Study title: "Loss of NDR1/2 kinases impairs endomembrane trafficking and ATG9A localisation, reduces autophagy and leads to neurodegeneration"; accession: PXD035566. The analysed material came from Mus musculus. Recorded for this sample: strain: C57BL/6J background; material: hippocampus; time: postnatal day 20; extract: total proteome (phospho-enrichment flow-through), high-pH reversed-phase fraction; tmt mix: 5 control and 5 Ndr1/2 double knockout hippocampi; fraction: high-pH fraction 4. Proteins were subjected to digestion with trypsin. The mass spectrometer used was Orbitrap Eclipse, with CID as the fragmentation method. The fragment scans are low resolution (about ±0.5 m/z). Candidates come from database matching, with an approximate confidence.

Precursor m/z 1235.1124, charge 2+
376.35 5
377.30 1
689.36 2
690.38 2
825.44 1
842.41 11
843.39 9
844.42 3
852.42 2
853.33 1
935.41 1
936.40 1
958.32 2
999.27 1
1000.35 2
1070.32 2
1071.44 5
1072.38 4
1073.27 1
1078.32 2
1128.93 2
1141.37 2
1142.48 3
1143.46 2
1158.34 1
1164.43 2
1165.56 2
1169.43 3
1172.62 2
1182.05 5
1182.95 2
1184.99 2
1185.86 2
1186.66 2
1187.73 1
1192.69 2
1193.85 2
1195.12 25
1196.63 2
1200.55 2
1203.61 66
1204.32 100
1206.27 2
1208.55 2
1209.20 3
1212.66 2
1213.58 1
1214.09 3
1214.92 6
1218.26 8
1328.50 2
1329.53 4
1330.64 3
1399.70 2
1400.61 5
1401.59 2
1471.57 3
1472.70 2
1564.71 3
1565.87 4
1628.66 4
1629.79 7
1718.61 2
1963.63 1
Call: (tmt)-TIGSTYM(ox)AASGLNDSTYDK(tmt)
Assignment confidence: probable
Chemical formula: C100[13C]8H171N23[15N]2O38S
Bonds covered: 6 of 18
Protein match: Adenylate cyclase type 5 (Adcy5, P84309)
Position in protein: 1125-1143
Protein's organism: Mus musculus
Neutral mass: 2468.210 Da
Fragment matches: 376.35 (y1), 377.30 (y1 isotope), 842.41 (y5), 852.42 (b6), 853.33 (b6 isotope), 1071.44 (y7), 1072.38 (y7 isotope), 1200.55 (a10), 1328.50 (y10), 1399.70 (y11)